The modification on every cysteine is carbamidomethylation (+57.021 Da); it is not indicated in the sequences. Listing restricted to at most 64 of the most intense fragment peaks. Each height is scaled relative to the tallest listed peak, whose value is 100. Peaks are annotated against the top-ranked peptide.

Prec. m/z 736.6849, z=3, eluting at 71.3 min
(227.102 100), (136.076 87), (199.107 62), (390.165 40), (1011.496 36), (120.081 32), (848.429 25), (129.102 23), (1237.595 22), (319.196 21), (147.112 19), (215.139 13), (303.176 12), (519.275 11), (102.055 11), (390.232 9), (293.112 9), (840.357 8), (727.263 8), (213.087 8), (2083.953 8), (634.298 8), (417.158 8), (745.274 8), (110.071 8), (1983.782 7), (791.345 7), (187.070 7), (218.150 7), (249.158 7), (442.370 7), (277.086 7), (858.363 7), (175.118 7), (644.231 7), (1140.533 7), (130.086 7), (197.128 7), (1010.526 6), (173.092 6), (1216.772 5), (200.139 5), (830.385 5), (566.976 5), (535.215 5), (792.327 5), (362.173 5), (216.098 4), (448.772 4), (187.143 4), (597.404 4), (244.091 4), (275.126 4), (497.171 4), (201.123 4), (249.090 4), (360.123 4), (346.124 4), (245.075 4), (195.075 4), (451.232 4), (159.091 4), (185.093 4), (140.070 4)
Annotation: 147.112: y1 +K | 218.150: y2 +A | 319.196: y3 +T | 390.232: y4 +A | 519.275: y5 +E | 634.298: y6 +D | 848.429: y8 +LT | 1011.496: y9 +Y | 1140.533: y10 +E | 1237.595: y11 +P | 644.231: b5 | 745.274: b6 +T | 858.363: b7 +L | 129.102: y1-H2O | 130.086: y1-NH3 | 200.139: y2-H2O | 201.123: y2-NH3 | 727.263: b6-H2O | 840.357: b7-H2O | 173.092: internal-AT | 187.143: internal-TL-CO | 197.128: internal-TL-H2O | 199.107: internal-PE-CO | 215.139: internal-TL | 227.102: internal-PE | 245.075: internal-DE | 249.090: internal-M[Oxidation]T | 293.112: internal-YE | 346.124: internal-TDE | 362.173: internal-M[Oxidation]TL | 390.165: internal-PEY | 417.158: internal-TDEA | 102.055: imm(E) | 120.081: imm(F) | 136.076: imm(Y)
Match: FGYEM[Oxidation]TLIPEYLTDEATAK, 99%
Mods: oxidation on M5
Chemical formula: C100H150N20O34S
Precursor mass error: -0.7 ppm
Explained intensity: 79%
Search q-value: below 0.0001
Residues whose order the peaks leave open: F1-M5, L12-T13

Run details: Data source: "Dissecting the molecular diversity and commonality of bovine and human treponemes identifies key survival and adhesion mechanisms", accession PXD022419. Sample details: material: cell pellet. The sample was digested using trypsin. Instrument of acquisition: Q Exactive.